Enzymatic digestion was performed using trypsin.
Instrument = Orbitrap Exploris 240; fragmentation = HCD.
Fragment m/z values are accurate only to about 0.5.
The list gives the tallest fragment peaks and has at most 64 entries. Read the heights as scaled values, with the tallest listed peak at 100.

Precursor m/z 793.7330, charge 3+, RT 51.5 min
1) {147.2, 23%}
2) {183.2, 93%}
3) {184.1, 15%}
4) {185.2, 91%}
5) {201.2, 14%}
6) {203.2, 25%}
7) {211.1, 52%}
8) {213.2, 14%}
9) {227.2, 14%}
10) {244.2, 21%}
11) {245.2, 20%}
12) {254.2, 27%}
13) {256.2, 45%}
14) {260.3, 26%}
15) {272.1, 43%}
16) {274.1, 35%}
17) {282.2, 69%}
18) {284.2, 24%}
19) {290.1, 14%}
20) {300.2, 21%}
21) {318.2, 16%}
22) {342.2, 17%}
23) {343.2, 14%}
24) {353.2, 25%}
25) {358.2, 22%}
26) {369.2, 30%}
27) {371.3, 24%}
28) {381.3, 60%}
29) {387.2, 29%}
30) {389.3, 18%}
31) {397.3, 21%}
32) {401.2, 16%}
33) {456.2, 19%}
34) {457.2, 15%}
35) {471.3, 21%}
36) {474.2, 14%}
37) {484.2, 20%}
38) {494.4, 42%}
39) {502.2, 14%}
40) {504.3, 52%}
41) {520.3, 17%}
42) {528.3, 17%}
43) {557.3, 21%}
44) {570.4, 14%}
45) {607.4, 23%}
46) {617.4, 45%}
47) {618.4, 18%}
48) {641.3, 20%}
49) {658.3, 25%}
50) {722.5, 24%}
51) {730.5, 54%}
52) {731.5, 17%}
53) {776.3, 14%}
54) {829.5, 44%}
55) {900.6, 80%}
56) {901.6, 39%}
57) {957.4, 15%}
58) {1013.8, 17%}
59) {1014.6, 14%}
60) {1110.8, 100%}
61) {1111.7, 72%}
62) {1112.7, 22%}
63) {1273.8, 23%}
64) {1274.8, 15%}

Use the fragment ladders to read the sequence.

The 3+ precursor at m/z 793.7330 corresponds to a neutral mass of 2378.177 Da.

y ladder as read from the C-terminus, with water plus a proton (19.018) as the base:
y1 147.2: +128.2 = K/Q
y2 260.3: +113.1 = L/I
y3 389.3: +129.0 = E
y4 504.3: +115.0 = D
y5 617.4: +113.1 = L/I
y6 730.5: +113.1 = L/I
y7 829.5: +99.0 = V
y8 900.6: +71.1 = A
y9 1013.8: +113.2 = L/I
y10 1110.8: +97.0 = P
y11 1273.8: +163.0 = Y
Taking the last y ion from MH+ leaves 1105.4 = a gap, left open

b series, N-terminal end first, starting from the mass of a proton (1.007):
b2 185.2: +184.2 = possibly A + L/I, or P + S
b3 272.1: +86.9 = S
b4 387.2: +115.1 = D
b5 474.2: +87.0 = S

Given the precursor mass, the b ion at 474.2 and the y ion at 1273.8 break bonds that are 632.2 apart: a gap, left open

Result: <gap 184.2>SDS<gap 632.2>YPLAVLLDEL(K/Q), incomplete where a mass is shown. Mass does not tell L from I, so L stands for either.

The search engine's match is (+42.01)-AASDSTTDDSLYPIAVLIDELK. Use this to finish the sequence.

184.2 = (+42.01)-AA (calculated 184.085)
632.2 = TTDDSL (calculated 632.265)
The peptide's calculated mass is 2378.174 Da.

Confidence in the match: 99%
Fragment annotation:
y1: 147.2
y2: 260.3
y3: 389.3
y4: 504.3
y5: 617.4
y6: 730.5
y7: 829.5
y8: 900.6
y9: 1013.8
y10: 1110.8
y11: 1273.8
b2: 185.2
b3: 272.1
b4: 387.2
b5: 474.2
y3-18: 371.3
b3-18: 254.2
b4-18: 369.2
b5-18: 456.2
b6-18: 557.3
b7-18: 658.3
a3: 244.2
y5 13C: 618.4
y6 13C: 731.5
y8 13C: 901.6
y10 13C: 1111.7
y11 13C: 1274.8